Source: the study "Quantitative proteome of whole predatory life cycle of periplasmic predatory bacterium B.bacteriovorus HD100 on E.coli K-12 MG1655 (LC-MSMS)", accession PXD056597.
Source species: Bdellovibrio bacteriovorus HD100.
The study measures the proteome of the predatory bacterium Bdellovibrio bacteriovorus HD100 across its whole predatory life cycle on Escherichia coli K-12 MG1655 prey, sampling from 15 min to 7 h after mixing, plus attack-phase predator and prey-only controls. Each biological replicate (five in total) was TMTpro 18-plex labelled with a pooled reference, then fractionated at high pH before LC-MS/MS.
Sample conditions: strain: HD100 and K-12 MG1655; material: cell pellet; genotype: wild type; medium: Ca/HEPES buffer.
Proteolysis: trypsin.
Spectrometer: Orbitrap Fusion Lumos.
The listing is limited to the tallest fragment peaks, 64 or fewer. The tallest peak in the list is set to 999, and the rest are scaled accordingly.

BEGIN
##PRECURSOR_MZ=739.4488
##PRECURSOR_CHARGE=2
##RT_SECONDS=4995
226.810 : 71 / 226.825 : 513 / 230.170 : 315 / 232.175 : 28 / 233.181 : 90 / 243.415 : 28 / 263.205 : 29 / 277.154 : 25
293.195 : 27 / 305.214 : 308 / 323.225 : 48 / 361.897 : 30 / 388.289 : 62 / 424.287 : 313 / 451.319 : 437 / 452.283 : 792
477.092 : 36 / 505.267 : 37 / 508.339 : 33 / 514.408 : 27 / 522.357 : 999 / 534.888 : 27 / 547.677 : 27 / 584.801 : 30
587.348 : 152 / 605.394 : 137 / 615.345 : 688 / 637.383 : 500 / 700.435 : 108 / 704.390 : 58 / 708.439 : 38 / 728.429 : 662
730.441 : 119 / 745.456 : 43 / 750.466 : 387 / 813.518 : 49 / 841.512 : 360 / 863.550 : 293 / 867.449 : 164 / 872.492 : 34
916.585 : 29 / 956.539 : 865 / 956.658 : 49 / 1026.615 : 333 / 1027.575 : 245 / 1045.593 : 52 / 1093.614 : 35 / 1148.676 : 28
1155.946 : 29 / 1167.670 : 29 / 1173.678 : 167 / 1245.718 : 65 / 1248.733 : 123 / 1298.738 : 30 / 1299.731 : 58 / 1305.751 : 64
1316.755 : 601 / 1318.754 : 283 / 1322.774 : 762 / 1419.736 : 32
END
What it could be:
1. [TMTpro]-FYLLDAK[TMTpro]	likely
2. [TMTpro]-FYLIDAK[TMTpro]	long shot
Measured neutral mass: 1476.883 Da
Peak identities for the leading candidate:
451.319: y1
522.357: y2
637.383: y3
750.466: y4
863.550: y5
1026.615: y6
452.283: b1
615.345: b2
728.429: b3
841.512: b4
956.539: b5
1027.575: b6
424.287: a1
587.348: a2
700.435: a3
813.518: a4
730.441: p-18(2+)
277.154: YL internal
505.267: YLLD internal
305.214: whole tag